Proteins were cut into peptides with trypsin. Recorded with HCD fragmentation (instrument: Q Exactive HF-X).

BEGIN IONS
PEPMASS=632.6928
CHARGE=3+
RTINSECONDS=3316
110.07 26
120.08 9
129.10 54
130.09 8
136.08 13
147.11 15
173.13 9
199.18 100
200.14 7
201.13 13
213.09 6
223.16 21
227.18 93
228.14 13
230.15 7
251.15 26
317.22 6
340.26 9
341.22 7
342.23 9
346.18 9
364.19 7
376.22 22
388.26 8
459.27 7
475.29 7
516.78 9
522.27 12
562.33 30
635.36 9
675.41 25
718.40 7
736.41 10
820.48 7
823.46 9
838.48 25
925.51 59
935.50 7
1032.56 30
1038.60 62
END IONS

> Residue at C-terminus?
K (lysine).

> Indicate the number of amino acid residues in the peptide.
Its length is 17 residues.

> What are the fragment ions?
110.07 → Imm-H
120.08 → Imm-F
129.10 → y1-H2O
130.09 → y1-NH3
147.11 → y1
223.16 → a2
228.14 → VAG internal
251.15 → b2
317.22 → y3
341.22 → VAGI internal
388.26 → y4
516.78 → y9^2
522.27 → b5
635.36 → b6
718.40 → b7-H2O
736.41 → b7
820.48 → y7
823.46 → y15^2
935.50 → y8
1032.56 → y9

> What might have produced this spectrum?
HLGVDLTKPDFWVAGIK [confident]
Apparently also in the isolation window: LLLSYLSVTQK (2+), giving b2 227.18, b3 340.26, y3 376.22, y4 475.29, y5 562.33, y6 675.41, y7 838.48, y8 925.51, y9 1038.60